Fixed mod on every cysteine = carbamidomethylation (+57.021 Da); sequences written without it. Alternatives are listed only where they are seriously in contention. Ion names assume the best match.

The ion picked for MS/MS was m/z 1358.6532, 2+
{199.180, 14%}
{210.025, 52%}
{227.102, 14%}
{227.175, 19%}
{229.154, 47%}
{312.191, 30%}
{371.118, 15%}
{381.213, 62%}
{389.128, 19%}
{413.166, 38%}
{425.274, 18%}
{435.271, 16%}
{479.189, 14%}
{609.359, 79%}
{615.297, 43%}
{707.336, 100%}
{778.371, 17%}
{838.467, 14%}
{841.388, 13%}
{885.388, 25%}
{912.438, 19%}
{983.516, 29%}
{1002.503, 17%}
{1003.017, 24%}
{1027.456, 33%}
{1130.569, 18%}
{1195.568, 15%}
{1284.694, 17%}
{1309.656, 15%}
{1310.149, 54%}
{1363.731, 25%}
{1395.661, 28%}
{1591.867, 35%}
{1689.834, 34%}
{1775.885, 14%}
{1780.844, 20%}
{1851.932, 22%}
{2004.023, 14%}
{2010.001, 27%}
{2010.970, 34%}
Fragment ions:
707.34,y6
609.36,y6-H3PO4
229.15,y2
615.30,b6
413.17,internal-DPEA
1591.87,y16-H3PO4
1689.83,y16
1027.46,b10
312.19,y3-H3PO4
2010.00,b20
1003.02,y20-H3PO4^2+i
1851.93,b18
1780.84,b17
389.13,internal-ESGD
912.44,b9
227.18,b2
425.27,y4-H3PO4
778.37,y7
1002.50,y20-H3PO4^2
1195.57,b12
1309.66,parent-H3PO4^2
838.47,y9-H3PO4
479.19,internal-PSLT[Phospho]
2004.02,y20-H3PO4
227.10,internal-PE
199.18,a2
841.39,b8
Sequence: LLESGDPEADPASEKLQASAPSLT[Phospho]PI
How sure: probable, 90%
Could also be: LLESGDPEADPASEKLQASAPS[Phospho]LTPI (unlikely, 10%)
The fragments leave the site open.
Mods: phosphorylation on T24; Formula: C114H187N28O46P; Calculated monoisotopic mass: 2715.2892 Da; Backbone bonds with an ion: 11 of 25; Protein match: Gap junction beta-3 protein (Gjb3, P28231); Protein positions: 245-270; Precursor neutral mass: 2715.292 Da; Residues whose order the peaks leave open: E3-D6, P7-E8, P11-A12, S13-Q17, P21-T24, P25-I26

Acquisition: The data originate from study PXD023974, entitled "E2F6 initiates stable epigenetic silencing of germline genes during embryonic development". Species: Mus musculus. Experimental condition: strain: E14TG2a embryonic stem cells; material: nuclear extract; genotype: 3xHA-E2F6 expressing; treatment: anti-HA immunoprecipitation. Mass spectrometer: Q Exactive Plus.